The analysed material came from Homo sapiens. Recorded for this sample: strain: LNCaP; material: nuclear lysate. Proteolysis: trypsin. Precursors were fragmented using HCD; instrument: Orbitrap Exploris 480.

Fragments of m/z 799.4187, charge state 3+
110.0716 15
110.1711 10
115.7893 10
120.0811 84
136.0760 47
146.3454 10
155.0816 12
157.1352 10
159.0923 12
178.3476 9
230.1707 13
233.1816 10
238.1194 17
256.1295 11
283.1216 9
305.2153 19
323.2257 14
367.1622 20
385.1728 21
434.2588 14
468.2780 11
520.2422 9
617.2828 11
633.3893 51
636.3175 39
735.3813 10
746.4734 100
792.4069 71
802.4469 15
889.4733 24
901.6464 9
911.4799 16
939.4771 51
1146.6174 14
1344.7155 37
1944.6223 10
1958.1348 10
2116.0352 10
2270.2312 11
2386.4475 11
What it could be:
1. [TMTpro]-ESDVGFIPTSGLSGENLITR - 0.90
Elemental formula: C98[13C]7H171N25[15N]2O36
Intensity explained: 44%
Bond coverage: 9 of 19
Protein match: HBS1-like protein (HBS1L, Q9Y450)
Location: 436-455
Protein's organism: Homo sapiens
Stretches of unproven order: S2-D3, P8-T9, S10-L12, G14-R20
Annotation:
120.08 Imm-F
305.22 whole tag
434.26 b1
636.32 b3
735.38 b4
792.41 b5
802.45 y7
889.47 y8
911.48 a6
939.48 b6
1146.62 y11
1344.72 y13